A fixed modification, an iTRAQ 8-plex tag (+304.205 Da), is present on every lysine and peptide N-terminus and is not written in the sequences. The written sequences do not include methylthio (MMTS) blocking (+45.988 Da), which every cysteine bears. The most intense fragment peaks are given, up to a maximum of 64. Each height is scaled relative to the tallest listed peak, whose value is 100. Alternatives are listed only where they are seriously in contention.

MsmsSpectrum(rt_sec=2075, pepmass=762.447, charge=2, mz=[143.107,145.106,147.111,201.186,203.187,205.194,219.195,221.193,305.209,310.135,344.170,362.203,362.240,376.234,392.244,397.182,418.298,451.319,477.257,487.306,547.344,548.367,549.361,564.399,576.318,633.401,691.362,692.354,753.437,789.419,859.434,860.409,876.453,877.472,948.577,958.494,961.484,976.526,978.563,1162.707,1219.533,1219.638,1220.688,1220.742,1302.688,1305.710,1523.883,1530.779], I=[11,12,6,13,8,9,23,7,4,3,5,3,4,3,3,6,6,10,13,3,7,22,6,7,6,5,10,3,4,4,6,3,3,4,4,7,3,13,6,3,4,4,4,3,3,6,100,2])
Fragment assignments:
b1 362.240
y1 451.319
b2 477.257
y2 548.367
b4 691.362
parent-H2O(2+) 753.437
b6-H2O 859.434
b6 877.472
y6 948.577
b7 976.526
ID: GDVDVSVPK, confident
Modified residues: only the fixed ones
Chemical formula: C53[13C]14H114N16[15N]2O21
Theoretical neutral mass: 1522.8816 Da
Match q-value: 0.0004
From protein: Neuroblast differentiation-associated protein AHNAK (AHNAK, Q09666)
Measured neutral mass: 1522.879 Da

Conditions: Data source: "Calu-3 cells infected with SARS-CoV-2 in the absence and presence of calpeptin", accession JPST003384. Sample from Homo sapiens. The sample: strain: Calu-3; material: cells. Digest: trypsin. Mass spectrometer used: TripleTOF 5600.